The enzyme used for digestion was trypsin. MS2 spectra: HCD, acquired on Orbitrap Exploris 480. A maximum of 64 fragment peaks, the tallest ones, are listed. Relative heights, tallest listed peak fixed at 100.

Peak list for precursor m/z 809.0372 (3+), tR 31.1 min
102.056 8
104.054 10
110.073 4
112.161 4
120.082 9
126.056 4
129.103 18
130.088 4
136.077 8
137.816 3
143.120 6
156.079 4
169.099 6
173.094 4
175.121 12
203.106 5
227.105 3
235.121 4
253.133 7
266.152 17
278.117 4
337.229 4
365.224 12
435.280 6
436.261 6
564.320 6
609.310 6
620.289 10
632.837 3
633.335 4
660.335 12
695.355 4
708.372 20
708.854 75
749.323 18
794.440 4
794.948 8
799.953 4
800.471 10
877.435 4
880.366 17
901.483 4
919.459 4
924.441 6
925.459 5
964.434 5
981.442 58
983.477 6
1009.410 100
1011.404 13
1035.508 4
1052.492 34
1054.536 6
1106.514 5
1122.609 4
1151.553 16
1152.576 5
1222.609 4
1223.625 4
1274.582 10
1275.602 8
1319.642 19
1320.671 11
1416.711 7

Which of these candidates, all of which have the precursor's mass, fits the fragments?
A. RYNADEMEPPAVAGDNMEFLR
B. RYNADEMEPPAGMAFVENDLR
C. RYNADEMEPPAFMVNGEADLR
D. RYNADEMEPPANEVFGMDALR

RYNADEMEPPAVAGDNMEFLR, labeled A.

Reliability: near certain
Matched peaks: 1009.410: b8, 708.854: y13^2, 981.442: y8, 1052.492: y9, 1319.642: y12, 749.323: b6, 266.152: int PPA, 880.366: b7, 1151.553: y10, 365.224: int PPAV, 175.121: y1, 660.335: y12^2, 104.054: immonium M, 1274.582: b11, 620.289: b5, 120.082: immonium F, 136.077: immonium Y, 102.056: immonium E, 1416.711: y13, 253.133: b4^2, 435.280: y3, 564.320: y4, 436.261: int PPAVA, 924.441: y7, 169.099: int PA, 964.434: y8-NH3, 1222.609: y11, 695.355: y5, 278.117: int YN, 227.105: int EP